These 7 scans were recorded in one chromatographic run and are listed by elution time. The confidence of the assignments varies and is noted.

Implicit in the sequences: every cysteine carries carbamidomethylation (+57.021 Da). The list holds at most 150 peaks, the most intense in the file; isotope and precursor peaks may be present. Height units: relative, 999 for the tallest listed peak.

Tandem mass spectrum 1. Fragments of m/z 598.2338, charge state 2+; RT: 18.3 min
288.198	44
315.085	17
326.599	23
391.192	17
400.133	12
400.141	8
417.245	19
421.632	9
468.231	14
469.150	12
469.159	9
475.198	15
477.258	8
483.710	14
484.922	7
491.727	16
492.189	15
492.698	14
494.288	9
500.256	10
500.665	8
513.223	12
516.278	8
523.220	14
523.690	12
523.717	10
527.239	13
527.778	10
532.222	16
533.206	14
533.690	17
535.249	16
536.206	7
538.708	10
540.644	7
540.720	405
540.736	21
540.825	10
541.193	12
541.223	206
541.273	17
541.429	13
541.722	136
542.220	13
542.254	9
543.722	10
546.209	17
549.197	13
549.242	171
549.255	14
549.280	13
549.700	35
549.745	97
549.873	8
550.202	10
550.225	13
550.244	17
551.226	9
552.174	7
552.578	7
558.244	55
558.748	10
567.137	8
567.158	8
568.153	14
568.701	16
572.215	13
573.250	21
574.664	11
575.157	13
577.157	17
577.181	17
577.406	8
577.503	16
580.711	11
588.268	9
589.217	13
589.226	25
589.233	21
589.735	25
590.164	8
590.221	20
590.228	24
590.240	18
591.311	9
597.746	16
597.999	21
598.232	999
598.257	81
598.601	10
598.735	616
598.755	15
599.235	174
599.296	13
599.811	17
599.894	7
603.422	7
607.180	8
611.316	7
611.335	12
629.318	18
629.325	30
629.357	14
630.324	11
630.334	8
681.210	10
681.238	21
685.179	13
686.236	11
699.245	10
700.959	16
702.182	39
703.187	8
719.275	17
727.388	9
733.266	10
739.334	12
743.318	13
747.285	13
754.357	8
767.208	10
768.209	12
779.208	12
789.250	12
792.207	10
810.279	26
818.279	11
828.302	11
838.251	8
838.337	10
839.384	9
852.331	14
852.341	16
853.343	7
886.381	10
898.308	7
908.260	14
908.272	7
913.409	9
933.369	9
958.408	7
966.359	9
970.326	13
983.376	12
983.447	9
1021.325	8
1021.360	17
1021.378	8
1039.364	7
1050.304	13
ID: RY[+79.9663]S[+79.9663]PDELR
Posterior probability: 99%
Modified residues: phosphorylation on Y2 and phosphorylation on S3; Precursor mass error: +4.9 ppm; Share of listed intensity explained: 47%; From protein: PHD finger protein 10 (PHF10, Q8WUB8)
Annotated peaks:
288.20  y2
400.13  b2
417.25  y3
469.16  b3-H3PO4
549.24  precursor-H3PO4 2+
567.14  b3
589.23  precursor-H2O 2+
598.23  precursor 2+
598.74  precursor 2+ M+1
599.24  precursor 2+ M+2
611.32  y5-H2O
629.33  y5
630.32  y5 M+1
630.33  y5 M+1
681.24  b5-H3PO4
779.21  b5
810.28  b6-H3PO4
908.26  b6
1021.36  b7
1039.36  y7

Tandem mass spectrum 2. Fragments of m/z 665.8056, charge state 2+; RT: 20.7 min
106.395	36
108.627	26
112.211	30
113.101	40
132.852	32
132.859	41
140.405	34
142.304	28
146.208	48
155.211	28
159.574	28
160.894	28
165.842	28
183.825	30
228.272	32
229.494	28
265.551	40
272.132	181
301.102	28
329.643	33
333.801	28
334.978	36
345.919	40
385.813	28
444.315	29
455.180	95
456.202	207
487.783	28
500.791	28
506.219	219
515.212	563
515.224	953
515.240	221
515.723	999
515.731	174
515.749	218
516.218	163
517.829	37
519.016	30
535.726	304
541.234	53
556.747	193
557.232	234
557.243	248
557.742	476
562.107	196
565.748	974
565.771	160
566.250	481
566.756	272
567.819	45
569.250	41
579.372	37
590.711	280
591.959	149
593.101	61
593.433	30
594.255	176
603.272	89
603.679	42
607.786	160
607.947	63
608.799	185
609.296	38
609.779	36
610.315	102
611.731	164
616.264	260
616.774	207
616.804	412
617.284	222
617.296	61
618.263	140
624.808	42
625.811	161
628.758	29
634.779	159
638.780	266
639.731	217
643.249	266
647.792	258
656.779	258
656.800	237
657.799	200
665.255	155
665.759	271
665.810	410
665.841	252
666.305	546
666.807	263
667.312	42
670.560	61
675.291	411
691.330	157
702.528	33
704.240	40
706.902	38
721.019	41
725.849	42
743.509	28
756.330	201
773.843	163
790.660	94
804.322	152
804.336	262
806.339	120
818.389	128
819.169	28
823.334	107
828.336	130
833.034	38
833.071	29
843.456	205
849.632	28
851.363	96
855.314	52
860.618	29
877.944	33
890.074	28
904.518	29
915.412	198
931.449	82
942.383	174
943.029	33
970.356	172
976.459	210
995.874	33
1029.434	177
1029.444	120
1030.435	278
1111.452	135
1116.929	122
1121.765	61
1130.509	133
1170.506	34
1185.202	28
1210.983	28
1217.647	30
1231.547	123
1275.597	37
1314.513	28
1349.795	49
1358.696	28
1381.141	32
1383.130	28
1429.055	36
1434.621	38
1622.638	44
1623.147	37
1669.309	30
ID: VTTPQEGY[+79.9663]ISR
Posterior probability: 99%
Modified residues: phosphorylation on Y8; Precursor mass error: +0.0 ppm; Share of listed intensity explained: 32%; From protein: Protein MON2 homolog (MON2, Q7Z3U7)
Annotated peaks:
506.22  y8-H2O 2+
515.22  y8 2+
515.72  y8 2+ M+1
515.73  y8 2+ M+1
556.75  y9-H2O 2+
557.23  y9-NH3 2+
557.24  y9-H2O 2+ M+1
565.75  y9 2+
566.25  y9 2+ M+1
566.76  y9 2+ M+2
616.26  y10 2+
618.26  y4
656.80  precursor-H2O 2+
665.81  precursor 2+
675.29  y5
804.32  y6
1029.44  y8
1130.51  y9
1231.55  y10

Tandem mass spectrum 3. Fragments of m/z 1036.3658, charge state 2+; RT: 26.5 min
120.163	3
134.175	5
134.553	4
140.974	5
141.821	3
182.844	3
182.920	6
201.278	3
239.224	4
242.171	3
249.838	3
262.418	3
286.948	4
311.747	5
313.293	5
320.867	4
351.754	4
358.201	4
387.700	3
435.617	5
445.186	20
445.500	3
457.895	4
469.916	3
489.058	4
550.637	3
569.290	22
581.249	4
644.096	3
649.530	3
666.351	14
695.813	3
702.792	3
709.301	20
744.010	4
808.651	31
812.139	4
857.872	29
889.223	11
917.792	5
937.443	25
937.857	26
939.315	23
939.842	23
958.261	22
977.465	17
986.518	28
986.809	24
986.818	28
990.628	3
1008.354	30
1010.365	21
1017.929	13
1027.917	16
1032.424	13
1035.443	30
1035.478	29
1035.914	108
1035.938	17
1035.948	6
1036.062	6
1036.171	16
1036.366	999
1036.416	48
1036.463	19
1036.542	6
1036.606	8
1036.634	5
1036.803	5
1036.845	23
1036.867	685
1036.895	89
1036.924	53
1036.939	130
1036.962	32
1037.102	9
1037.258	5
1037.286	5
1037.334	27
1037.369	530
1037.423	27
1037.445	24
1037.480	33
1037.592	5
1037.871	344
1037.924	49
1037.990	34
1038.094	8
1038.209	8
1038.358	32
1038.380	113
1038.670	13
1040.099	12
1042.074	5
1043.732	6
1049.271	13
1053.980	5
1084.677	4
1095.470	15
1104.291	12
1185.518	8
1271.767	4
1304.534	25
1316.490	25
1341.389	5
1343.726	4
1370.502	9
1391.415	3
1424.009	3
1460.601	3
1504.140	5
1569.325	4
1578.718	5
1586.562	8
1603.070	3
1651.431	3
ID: GHMCY[+79.9663]CCPEMVEYQK
Posterior probability: 90%
Modified residues: phosphorylation on Y5; Precursor mass error: +0.1 ppm; Share of listed intensity explained: 25%; From protein: Pogo transposable element with ZNF domain (POGZ, Q7Z3K3)
Annotated peaks:
666.35  y5
889.22  b6
939.32  y13 2+
1036.37  precursor 2+
1049.27  b7
1586.56  y11

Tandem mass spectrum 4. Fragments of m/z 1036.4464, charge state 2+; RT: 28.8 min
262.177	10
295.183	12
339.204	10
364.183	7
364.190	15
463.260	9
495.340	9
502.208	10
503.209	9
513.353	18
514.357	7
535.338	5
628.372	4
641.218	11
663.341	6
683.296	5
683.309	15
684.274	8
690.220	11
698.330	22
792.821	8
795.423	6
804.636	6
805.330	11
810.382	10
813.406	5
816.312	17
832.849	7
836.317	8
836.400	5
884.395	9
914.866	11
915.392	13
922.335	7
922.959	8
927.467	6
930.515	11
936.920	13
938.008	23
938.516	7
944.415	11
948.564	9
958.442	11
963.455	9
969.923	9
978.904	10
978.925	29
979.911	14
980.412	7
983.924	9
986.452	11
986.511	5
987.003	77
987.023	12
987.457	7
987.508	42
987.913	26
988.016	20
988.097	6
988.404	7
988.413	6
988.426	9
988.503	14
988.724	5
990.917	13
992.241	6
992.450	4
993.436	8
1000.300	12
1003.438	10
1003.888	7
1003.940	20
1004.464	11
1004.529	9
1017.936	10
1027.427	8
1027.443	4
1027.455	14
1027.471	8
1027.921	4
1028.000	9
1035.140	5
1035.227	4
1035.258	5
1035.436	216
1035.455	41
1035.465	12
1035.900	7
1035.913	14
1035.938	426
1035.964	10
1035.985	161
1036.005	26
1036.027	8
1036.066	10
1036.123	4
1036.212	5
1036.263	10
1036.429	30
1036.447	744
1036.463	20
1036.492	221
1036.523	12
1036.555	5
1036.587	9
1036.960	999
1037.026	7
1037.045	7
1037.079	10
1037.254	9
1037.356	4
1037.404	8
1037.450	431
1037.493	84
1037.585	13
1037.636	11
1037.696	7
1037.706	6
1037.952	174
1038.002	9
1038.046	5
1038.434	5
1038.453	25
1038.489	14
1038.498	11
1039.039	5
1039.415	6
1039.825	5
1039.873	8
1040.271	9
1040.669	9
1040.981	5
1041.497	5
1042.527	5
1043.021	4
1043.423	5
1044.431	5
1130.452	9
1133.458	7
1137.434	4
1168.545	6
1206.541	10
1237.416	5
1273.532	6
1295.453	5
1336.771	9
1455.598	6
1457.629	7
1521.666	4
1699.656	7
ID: SLYVAEY[+79.9663]HSEPVEDEKP
Posterior probability: 95%
Modified residues: phosphorylation on Y7; Precursor mass error: -2.0 ppm; Share of listed intensity explained: 18%; From protein: Probable ATP-dependent RNA helicase DDX6 (DDX6, P26196)
Annotated peaks:
364.18  b3
463.26  b4
663.34  b6
698.33  y6-H2O
792.82  b13 2+
805.33  y13 2+
813.41  y7
914.87  b15 2+
969.92  b16-H2O 2+
978.93  b16 2+
983.92  y16-H2O 2+
1027.44  precursor-H2O 2+
1036.45  precursor 2+
1043.42  b8
1044.43  b8 M+1
1130.45  b9
1455.60  b12
1699.66  b14

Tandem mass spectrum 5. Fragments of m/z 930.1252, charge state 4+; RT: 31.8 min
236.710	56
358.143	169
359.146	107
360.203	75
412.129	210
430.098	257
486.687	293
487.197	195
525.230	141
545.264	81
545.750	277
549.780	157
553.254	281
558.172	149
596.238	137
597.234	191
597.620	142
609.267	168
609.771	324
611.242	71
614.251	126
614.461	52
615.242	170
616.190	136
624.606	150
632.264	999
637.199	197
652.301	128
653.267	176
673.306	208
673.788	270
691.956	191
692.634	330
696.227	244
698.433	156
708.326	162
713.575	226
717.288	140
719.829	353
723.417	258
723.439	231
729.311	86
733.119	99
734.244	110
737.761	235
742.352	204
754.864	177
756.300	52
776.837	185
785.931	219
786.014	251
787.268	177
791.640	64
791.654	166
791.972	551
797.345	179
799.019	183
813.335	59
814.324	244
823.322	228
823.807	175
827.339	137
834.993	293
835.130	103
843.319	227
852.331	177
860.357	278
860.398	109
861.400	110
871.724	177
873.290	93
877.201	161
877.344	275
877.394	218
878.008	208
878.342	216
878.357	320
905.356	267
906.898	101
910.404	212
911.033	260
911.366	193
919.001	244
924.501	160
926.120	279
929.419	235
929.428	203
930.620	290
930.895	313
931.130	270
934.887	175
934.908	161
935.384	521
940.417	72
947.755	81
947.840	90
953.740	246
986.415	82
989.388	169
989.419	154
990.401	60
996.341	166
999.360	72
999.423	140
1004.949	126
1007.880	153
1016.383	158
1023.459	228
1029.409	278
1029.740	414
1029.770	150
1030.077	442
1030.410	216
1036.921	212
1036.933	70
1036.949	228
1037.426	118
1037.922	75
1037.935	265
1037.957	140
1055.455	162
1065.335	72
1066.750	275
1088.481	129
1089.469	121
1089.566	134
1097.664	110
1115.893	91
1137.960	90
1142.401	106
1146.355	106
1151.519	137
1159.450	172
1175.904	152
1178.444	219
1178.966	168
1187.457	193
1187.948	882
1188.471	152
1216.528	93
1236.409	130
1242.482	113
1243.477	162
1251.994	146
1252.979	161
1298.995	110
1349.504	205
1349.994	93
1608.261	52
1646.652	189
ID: QGSGSSQPMEVQEGY[+79.9663]GFGSGDDPY[+79.9663]SSAEPHVSGVK
Posterior probability: 85%
Modified residues: phosphorylation on Y15 and phosphorylation on Y24; Precursor mass error: +1.8 ppm; Share of listed intensity explained: 19%; From protein: Transcription intermediary factor 1-beta (TRIM28, Q13263)
Annotated peaks:
614.25  b7-H2O
615.24  b7-NH3
632.26  b7
723.42  y7
729.31  b8
776.84  y14 2+
791.64  y22 3+
860.36  b9
877.34  y24 3+
934.89  y18 2+
989.39  b10
999.42  y19-H2O 2+
1029.41  y28 3+
1029.74  y28 3+ M+1
1030.08  y28 3+ M+2
1030.41  y28 3+ M+3
1036.92  y20 2+
1037.43  y20 2+ M+1
1037.92  y20 2+ M+2
1037.94  y20 2+ M+2
1088.48  b11
1178.44  y22-NH3 2+
1216.53  b12
1242.48  y23-H2O 2+

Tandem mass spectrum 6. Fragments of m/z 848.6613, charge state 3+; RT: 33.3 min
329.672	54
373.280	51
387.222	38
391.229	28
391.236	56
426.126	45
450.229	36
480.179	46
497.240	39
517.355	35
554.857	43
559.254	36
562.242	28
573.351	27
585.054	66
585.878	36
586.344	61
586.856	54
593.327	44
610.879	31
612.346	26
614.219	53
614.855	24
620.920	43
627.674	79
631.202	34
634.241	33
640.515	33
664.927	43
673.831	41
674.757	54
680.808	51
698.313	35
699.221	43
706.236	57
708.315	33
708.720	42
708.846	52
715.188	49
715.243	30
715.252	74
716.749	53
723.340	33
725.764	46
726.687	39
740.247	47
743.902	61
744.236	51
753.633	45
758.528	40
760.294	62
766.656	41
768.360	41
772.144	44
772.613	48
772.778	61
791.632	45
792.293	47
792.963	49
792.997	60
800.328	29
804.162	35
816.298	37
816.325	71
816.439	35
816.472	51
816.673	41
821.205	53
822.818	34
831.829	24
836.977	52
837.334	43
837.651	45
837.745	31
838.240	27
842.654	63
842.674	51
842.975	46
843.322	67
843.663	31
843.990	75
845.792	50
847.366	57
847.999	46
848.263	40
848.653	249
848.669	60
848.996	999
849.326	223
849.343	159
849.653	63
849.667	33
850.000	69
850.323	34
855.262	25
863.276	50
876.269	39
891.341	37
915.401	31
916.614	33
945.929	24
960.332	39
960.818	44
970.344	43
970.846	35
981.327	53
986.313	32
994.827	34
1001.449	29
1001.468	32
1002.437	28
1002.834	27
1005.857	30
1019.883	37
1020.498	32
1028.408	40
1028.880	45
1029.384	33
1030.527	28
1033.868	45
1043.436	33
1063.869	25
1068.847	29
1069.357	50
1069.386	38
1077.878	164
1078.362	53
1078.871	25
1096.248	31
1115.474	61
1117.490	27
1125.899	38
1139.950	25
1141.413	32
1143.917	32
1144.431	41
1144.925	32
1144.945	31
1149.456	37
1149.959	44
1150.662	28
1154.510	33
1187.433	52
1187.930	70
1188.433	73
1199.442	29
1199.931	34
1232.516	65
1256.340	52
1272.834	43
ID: AVSGY[+79.9663]QSHDDSSDNSECSFPFK
Posterior probability: 75%
Could also be: AVSGYQS[+79.9663]HDDSSDNSECSFPFK (prob. 5%)
From protein: Zinc finger MYM-type protein 2 (ZMYM2, Q9UBW7)
Annotated peaks (first sequence):
391.24  y3
614.22  b11 2+
706.24  b13-H2O 2+
715.25  b13 2+
760.29  y13 2+
842.65  precursor-H2O 3+
842.98  precursor-NH3 3+
960.33  b17 2+
994.83  b18-H2O 2+
1001.45  y8
1068.85  b19-NH3 2+
1069.36  b19-NH3 2+ M+1
1115.47  y9
1125.90  b20 2+
1143.92  y19 2+
1187.43  y20 2+
1187.93  y20 2+ M+1
1188.43  y20 2+ M+2
1199.44  b21 2+

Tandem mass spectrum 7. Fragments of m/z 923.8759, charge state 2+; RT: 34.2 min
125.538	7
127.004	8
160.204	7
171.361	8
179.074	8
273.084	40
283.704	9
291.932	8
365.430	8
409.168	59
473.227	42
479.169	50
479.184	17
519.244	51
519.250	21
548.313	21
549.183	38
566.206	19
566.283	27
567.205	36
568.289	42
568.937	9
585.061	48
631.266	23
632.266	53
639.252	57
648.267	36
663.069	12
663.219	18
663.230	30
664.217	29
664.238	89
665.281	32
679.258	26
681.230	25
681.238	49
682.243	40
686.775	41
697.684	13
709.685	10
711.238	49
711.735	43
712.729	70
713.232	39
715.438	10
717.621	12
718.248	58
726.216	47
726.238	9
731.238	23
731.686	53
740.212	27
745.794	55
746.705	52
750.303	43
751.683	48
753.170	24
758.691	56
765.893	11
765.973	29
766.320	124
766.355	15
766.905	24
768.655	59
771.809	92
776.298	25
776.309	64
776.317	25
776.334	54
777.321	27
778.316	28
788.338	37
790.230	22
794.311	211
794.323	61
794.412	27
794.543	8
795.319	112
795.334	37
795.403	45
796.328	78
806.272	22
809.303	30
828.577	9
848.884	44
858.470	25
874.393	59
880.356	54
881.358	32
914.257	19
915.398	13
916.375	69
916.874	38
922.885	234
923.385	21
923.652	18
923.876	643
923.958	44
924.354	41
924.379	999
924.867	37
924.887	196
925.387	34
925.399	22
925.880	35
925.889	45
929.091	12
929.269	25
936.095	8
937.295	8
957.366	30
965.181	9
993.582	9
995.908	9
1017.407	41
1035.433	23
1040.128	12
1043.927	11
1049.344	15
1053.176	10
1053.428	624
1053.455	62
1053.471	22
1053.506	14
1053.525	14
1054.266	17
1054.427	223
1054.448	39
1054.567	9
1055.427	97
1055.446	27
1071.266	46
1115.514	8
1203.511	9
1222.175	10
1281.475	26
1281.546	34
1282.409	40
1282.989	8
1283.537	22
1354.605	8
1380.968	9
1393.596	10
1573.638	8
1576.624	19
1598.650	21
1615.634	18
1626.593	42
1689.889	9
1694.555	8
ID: SYGEEDIPFY[+79.9663]SSSTGK
Posterior probability: 90%
Modified residues: phosphorylation on Y10; Precursor mass error: +1.4 ppm; Share of listed intensity explained: 40%; From protein: Histone-lysine N-methyltransferase 2A (KMT2A, Q03164)
Annotated peaks:
566.21  b5
566.28  y6
632.27  y11-H2O 2+
663.23  b6-H2O
681.24  b6
682.24  b6 M+1
776.31  b7-H2O
794.32  b7
809.30  y7
880.36  y15 2+
923.88  precursor 2+
924.38  precursor 2+ M+1
924.89  precursor 2+ M+2
925.39  precursor 2+ M+3
1035.43  y9-H2O
1053.43  y9
1281.48  b10
1281.55  y11

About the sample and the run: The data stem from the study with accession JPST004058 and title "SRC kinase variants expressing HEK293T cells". Species: Homo sapiens. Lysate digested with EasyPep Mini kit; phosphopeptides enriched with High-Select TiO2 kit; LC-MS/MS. Sample conditions: strain: HEK293T; material: cell lysate; extract: TiO2 phosphopeptide enrichment. Cleavage enzyme: trypsin.